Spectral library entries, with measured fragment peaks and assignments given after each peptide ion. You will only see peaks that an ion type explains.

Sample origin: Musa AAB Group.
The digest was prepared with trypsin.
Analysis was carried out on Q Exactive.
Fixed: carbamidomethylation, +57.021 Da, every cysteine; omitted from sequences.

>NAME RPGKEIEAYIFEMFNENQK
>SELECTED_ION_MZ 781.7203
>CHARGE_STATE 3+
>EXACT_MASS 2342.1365
m/z          intensità    assegnazione
207.112      24           int. AY-CO
233.165      28           int. IF-CO
235.107      24           int. AY
254.162      28           b2
258.143      9            y2-NH3
261.159      21           int. IF
372.186      8            y3-NH3
389.215      36           y3
397.211      9            b7-NH3++
441.247      10           b8++
518.256      10           y4
522.777      47           b9++
568.323      8            b5
579.322      22           b10++
632.301      44           y5
681.400      16           b6
717.374      7            b12++
762.341      8            y6-NH3
779.366      75           y6
810.444      26           b7
881.483      8            b8
882.485      9            b8 isotope
893.379      8            y7-NH3
910.404      88           y7
1016.549     9            a9
1039.449     81           y8
1044.544     61           b9
1129.637     28           a10
1157.639     37           b10
1186.517     100          y9
1299.605     16           y10
1300.606     21           y10 isotope
How sure: high, 99%

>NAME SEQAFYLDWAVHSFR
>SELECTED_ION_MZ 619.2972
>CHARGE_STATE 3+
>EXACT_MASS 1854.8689
m/z          intensità    assegnazione
136.076      100          Y immonium
159.089      49           W immonium
175.118      17           y1
189.087      65           a2
191.117      12           int. AF-CO
217.081      51           b2
219.111      9            int. AF
225.098      8            int. HS
229.118      5            int. LD
283.144      30           int. FY-CO
302.113      10           int. DW
311.139      28           int. FY
345.140      16           b3
382.175      10           int. AFY
392.184      10           int. YLD
409.221      17           y3
416.178      12           b4
451.732      11           y7++
546.277      51           y4
645.348      36           y5
647.326      30           y10++
716.383      55           y6
902.461      60           y7
1017.484     70           y8
1130.570     30           y9
1293.639     11           y10
How sure: high, 99%

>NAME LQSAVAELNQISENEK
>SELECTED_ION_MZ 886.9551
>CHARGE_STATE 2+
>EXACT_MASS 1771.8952
m/z          intensità    assegnazione
159.077      6            int. SA
216.097      8            int. QS
225.123      23           b2-NH3
242.149      81           b2
258.144      29           y2-H2O
276.155      8            y2
287.134      8            int. QSA
311.171      24           b3-H2O
329.181      34           b3
356.192      6            int. LNQ
382.208      34           b4-H2O
386.203      12           int. QSAV
390.198      20           y3
400.219      22           b4
458.224      7            int. QISE
481.276      8            b5-H2O
499.284      13           b5
519.239      13           y4
553.298      7            b6-NH3
606.271      66           y5
699.365      8            b7
719.357      21           y6
830.395      8            y7-NH3
847.414      13           y7
961.456      46           y8
1074.537     41           y9
1203.581     45           y10
1257.595     8            y11-NH3
1274.620     100          y11
1373.690     35           y12
1444.725     15           y13
1514.739     6            y14-NH3
1531.756     56           y14
How sure: high, 99%

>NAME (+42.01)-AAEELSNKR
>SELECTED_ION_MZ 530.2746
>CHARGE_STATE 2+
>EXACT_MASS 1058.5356
m/z          intensità    assegnazione
102.055      38           E immonium
112.087      4            R-NH3 immonium
114.055      23           b1
157.098      6            a2
185.092      100          b2
201.088      81           int. AE
202.089      5            int. AE isotope
231.098      5            int. EE-CO
241.081      5            int. EE-H2O
259.092      16           int. EE
286.137      6            a3
303.212      11           y2
309.190      8            y5++
314.134      48           b3
330.131      30           int. AEE
364.706      11           y6-H2O++
373.710      18           y6++
417.256      14           y3
429.226      26           y7-H2O++
438.232      23           y7++
443.176      28           b4
464.745      5            y8-H2O++
473.750      60           y8++
487.263      4            y4-NH3
504.288      68           y4
521.271      11           precursor-H2O++
617.372      62           y5
728.404      5            y6-H2O
746.414      68           y6
857.445      7            y7-H2O
858.423      6            y7-NH3
875.455      27           y7
946.496      10           y8
How sure: high, 99%